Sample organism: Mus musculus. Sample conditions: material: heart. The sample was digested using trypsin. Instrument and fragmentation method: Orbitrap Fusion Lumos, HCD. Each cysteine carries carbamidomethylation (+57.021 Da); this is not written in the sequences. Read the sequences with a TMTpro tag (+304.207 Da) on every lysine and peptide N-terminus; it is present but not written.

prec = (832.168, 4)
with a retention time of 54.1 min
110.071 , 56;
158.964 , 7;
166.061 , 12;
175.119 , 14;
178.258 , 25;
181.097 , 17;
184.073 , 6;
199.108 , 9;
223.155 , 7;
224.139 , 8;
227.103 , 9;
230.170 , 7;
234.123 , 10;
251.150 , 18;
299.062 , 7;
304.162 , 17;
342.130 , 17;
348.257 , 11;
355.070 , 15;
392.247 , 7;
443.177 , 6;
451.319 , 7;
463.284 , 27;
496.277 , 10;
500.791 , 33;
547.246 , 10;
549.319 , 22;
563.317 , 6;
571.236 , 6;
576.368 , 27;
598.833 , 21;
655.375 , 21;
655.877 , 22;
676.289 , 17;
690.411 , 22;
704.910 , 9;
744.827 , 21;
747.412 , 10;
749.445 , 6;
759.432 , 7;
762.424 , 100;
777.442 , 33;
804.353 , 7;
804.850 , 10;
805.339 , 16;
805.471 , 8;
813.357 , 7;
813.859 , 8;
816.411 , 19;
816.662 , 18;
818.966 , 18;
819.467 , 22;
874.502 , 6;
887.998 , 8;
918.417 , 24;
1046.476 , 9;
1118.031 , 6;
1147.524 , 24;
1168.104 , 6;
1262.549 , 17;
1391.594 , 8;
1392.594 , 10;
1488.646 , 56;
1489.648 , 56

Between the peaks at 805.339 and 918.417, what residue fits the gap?
Observed difference: 113.078. Matching residue: leucine or isoleucine (L/I). Residue mass: 113.084.

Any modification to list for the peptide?
Yes. On the peptide: oxidation on M7.

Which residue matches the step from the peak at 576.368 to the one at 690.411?
gap=114.043; residue=asparagine (N); residue mass=114.043

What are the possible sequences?
  SAINSPM[Oxidation]APALVDIHPEDTQLEENEER	90%

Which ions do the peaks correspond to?
1489.648 = y12 iso1, 110.071 = immonium H, 1488.646 = y12, 777.442 = b5, 463.284 = b2, 576.368 = b3, 1147.524 = y9, 918.417 = y7, 690.411 = b4, 744.827 = y12++, 251.150 = internal IH, 304.162 = y2, 1262.549 = y10, 676.289 = y5, 342.130 = internal PED, 805.339 = y6, 175.119 = y1, 496.277 = internal PALVD, 804.850 = y13-NH3++, 547.246 = y4, 1392.594 = y11 iso1, 199.108 = internal PE-CO, 1046.476 = y8, 227.103 = internal PE, 813.859 = y13++ iso1, 1391.594 = y11, 223.155 = internal IH-CO, 759.432 = b5-H2O, 392.247 = b1, 813.357 = y13++, 804.353 = y13-H2O++, 749.445 = a5, 571.236 = internal PEDTQ, 874.502 = b6, 443.177 = internal PEDT

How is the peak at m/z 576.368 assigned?
Peak m/z 576.368 -> b3: the first 3 residues (SAI), charge 1+.

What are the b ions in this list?
b1, b2, b3, b4, b5 and b6.